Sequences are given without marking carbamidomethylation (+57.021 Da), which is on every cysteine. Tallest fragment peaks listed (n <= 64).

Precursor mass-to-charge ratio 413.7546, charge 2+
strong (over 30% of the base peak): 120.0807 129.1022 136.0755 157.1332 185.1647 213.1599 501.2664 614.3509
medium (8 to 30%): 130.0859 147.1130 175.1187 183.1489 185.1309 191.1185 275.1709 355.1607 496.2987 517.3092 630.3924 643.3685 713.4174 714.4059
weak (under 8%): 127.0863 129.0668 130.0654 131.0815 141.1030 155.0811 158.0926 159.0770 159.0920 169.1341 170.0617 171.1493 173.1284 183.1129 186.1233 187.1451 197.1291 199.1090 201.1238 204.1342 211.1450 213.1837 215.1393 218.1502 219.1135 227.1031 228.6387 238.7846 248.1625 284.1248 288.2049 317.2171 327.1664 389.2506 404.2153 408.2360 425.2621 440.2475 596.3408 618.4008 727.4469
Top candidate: IVLPEGAK (prob. 99%)
Modified residues: none; Elemental formula: C38H67N9O11; Monoisotopic mass: 825.4960 Da; Mass error: -1.6 ppm; Intensity explained: 47%; Backbone bonds with an ion: 7 of 7; Measured neutral mass: 825.495 Da
Labelled peaks: 129.1022 y1-H2O, 130.0859 y1-NH3, 147.1130 y1, 185.1647 a2, 201.1238 y2-NH3, 213.1599 b2, 218.1502 y2, 275.1709 y3, 284.1248 int PEG, 355.1607 int PEGA, 404.2153 y4, 501.2664 y5, 596.3408 y6-H2O, 614.3509 y6, 713.4174 y7

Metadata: The sample derives from Gallus gallus. The study asks how gut bacteria of laying hens use myo-inositol, using anaerobic enrichment cultures from ileal and caecal digesta of three hens grown in minimal medium without myo-inositol, with unlabelled myo-inositol or with 13C-labelled myo-inositol. Cultures were sampled over a 36 h time course for metaproteomics with protein stable-isotope probing and 13C-NMR metabolomics. The sample: material: enrichment culture cell pellet from caecal digesta; treatment: 13C-labelled myo-inositol, 1 mM; dose: 1 mM; time: 8 hour incubation; medium: anaerobic minimal medium, 39 °C. The proteins were cleaved with trypsin. The mass spectrometer used was Q Exactive HF, with HCD as the fragmentation method.